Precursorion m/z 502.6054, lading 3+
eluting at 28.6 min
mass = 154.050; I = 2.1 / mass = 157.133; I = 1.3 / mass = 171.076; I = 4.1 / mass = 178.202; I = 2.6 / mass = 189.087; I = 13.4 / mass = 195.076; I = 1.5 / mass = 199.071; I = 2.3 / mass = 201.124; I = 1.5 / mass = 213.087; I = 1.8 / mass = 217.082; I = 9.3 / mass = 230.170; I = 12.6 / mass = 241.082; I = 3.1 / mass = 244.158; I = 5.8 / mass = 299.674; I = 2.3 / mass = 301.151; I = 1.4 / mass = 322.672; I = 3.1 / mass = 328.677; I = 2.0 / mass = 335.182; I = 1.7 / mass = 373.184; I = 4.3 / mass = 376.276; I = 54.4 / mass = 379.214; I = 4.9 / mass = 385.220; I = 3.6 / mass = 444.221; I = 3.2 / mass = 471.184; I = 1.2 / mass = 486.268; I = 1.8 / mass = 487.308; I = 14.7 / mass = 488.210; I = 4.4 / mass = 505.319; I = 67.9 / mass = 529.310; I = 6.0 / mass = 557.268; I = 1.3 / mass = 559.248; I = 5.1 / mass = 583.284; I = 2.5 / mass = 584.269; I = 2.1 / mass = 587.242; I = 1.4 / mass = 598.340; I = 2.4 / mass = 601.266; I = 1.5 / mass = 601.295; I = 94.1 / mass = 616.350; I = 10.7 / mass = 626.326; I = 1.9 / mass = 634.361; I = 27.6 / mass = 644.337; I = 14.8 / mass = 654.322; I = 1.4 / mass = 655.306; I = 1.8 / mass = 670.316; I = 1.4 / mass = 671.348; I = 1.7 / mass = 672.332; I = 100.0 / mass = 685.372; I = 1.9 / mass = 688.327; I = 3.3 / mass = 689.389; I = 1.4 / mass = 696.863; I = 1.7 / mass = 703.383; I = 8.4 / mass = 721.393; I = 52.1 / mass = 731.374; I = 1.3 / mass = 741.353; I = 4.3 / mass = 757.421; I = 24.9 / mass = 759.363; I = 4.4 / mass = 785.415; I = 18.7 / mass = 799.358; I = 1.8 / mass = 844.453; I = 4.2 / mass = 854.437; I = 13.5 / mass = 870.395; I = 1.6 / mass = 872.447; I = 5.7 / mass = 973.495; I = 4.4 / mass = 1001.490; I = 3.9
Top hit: IDRTDAISEEK[TMT6plex] 99%
Modifications: a TMT 6/10/11-plex tag on K11
Precursor mass error: +0.5 ppm
Intensity explained: 89%
Bond coverage: 9 of 10
Fragment ions:
internal TD-CO: 189.087
internal TD-H2O: 199.071
a(2): 201.124
internal TD: 217.082
cleaved tag: 230.170
y(2)-H2O++: 244.158
b(5)++: 301.151
internal DRT: 373.184
y(1): 376.276
b(3): 385.220
internal RTDA: 444.221
b(4): 486.268
y(2)-H2O: 487.308
internal DRTD: 488.210
y(2): 505.319
b(5)-H2O: 583.284
b(5)-NH3: 584.269
b(5): 601.295
y(3)-H2O: 616.350
y(3): 634.361
a(6): 644.337
b(6)-H2O: 654.322
b(6)-NH3: 655.306
b(6): 672.332
y(10)++: 696.863
y(4)-H2O: 703.383
y(4): 721.393
a(7): 757.421
b(7): 785.415
a(8): 844.453
b(8)-H2O: 854.437
b(8): 872.447
a(9): 973.495
b(9): 1001.490

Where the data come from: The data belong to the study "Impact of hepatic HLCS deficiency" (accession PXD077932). The biological material was derived from Mus musculus. Sample conditions: run type: fraction series; material: liver; genotype: Hlcs floxed; time: 24 h fasted; tmt mix: eGFP-injected control and iCre-injected Hlcs liver knockout; fraction: 17. The proteins were cleaved with trypsin. Measured on Orbitrap Fusion Lumos (HCD).